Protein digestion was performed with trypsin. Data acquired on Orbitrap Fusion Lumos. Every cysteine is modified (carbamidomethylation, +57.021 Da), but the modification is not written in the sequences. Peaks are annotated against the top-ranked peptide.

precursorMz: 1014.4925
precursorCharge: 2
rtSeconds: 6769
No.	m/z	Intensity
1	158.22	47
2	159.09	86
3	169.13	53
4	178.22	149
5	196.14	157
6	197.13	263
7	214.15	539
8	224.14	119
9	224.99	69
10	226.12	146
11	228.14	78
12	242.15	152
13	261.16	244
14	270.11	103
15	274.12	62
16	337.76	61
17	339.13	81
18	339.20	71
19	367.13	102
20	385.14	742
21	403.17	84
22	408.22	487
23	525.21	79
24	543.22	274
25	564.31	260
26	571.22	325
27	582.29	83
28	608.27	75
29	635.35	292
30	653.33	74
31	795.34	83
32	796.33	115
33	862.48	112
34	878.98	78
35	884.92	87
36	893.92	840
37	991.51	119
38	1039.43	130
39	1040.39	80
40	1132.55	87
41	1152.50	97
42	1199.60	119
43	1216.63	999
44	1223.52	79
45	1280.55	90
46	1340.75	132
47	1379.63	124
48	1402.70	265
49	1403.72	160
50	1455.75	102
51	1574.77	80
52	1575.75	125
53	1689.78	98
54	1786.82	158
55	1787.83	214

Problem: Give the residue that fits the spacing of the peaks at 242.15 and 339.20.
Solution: The two peaks differ by 97.05; this matches proline (P), residue mass 97.05.

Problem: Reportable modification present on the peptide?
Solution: Yes. Modification entry: deamidation on N4.

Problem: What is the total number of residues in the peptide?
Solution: Peptide length = 18 residues.

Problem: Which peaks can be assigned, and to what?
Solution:
y11 1216.63
y16^2 893.92
internal PN[Deamidated]GD 385.14
a2 214.15
y3 408.22
internal PN[Deamidated]GDW 571.22
y6 635.35
y12 1402.70
y5 564.31
y2 261.16
y16 1786.82
b2 242.15
internal PQ 226.12
b2-H2O 224.14
y9 991.51
y11-NH3 1199.60
y8 862.48
internal PN[Deamidated]G 270.11
y15 1689.78
b11 1280.55
y16-H2O^2 884.92
Imm-W 159.09
b7-NH3 795.34
y14 1574.77
b6-H2O 608.27
internal PQENIA 653.33
b3 339.20

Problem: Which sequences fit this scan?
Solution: QLPN[Deamidated]GDWPQENIAGVFNK, probable, 95%